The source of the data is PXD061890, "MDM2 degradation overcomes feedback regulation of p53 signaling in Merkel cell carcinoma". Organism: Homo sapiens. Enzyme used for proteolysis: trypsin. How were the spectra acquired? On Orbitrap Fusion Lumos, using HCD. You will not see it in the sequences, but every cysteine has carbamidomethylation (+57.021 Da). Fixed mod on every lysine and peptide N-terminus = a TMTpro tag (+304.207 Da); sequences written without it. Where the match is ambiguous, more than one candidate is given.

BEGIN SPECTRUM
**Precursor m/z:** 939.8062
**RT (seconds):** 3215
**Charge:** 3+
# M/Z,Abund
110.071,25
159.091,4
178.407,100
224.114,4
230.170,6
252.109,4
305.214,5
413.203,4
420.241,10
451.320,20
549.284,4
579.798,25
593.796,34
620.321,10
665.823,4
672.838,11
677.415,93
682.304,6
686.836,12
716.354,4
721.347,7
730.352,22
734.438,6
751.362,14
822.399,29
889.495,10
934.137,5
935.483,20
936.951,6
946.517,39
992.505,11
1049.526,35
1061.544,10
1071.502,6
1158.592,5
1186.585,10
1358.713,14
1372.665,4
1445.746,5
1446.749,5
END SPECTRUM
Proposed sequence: DEAMAIGGHWSPSLDGPDPEK
Estimated probability: 0.99
Calculated mass: 2816.3936 Da | Neutral mass: 2816.397 Da
Explained peaks: 677.42 (y3), 946.52 (y6), 1049.53 (b8), 593.80 (b9++), 822.40 (b5), 110.07 (imm. H), 730.35 (b11++), 451.32 (y1), 935.48 (b6), 751.36 (b4), 1358.71 (y10), 686.84 (b10++), 992.51 (b7), 1186.59 (b9), 420.24 (b1), 620.32 (b3), 889.50 (y5), 1061.54 (y7), 721.35 (b11-H2O++), 1446.75 (y11 isotope), 1445.75 (y11), 1158.59 (a9), 934.14 (precursor-NH3+++), 305.21 (intact tag), 549.28 (b2), 413.20 (PSLD internal), 159.09 (imm. W), 252.11 (GGH internal), 1372.67 (b10)